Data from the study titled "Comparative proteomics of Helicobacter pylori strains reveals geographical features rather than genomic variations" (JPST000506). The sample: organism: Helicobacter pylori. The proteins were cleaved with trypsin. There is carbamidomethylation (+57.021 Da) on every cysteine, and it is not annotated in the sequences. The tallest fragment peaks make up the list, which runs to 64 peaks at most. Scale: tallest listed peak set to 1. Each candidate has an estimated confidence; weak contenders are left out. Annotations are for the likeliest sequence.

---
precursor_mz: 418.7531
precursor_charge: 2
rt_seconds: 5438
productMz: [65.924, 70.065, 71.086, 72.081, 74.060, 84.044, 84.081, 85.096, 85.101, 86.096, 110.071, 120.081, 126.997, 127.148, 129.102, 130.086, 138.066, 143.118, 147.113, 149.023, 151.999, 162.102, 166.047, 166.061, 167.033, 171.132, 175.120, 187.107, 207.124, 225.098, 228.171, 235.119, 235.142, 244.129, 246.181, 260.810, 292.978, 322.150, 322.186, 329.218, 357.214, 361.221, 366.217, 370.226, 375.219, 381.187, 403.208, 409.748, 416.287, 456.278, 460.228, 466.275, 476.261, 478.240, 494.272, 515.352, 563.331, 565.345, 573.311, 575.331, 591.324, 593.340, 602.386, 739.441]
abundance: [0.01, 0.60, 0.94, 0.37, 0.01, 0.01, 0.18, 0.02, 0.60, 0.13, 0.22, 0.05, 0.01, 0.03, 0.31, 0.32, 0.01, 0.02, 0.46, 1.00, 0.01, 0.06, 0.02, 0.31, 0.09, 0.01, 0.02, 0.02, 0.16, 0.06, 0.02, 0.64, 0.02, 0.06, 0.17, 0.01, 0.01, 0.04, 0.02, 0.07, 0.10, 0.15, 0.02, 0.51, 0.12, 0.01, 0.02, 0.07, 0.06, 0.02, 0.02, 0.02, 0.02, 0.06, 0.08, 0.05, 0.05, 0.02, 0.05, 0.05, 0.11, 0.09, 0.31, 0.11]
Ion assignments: 70.065 imm(P); 72.081 imm(V); 84.081 imm(K-NH3); 86.096 imm(L/I); 110.071 imm(H); 129.102 y_1-H2O; 130.086 y_1-NH3; 147.113 y_1; 187.107 int. SV; 207.124 a_2; 225.098 int. HS; 228.171 y_2-H2O; 235.119 b_2; 244.129 int. SVG; 246.181 y_2; 322.150 b_3; 357.214 int. SVGL; 361.221 y_7-H2O(2+); 370.226 y_7(2+); 381.187 int. HSVG; 403.208 b_4-H2O; 409.748 precursor-H2O(2+); 416.287 y_4; 460.228 b_5-H2O; 478.240 b_5; 515.352 y_5; 563.331 a_6; 573.311 b_6-H2O; 591.324 b_6; 602.386 y_6; 739.441 y_7
Sequence: PHSVGLVK (99%)
Precursor mass error: +0.1 ppm
Intensity explained: 59%
Protein match: Deoxyuridine 5'-triphosphate nucleotidohydrolase (dut, O25536)
Position in protein: 37-44
Measured neutral mass: 835.492 Da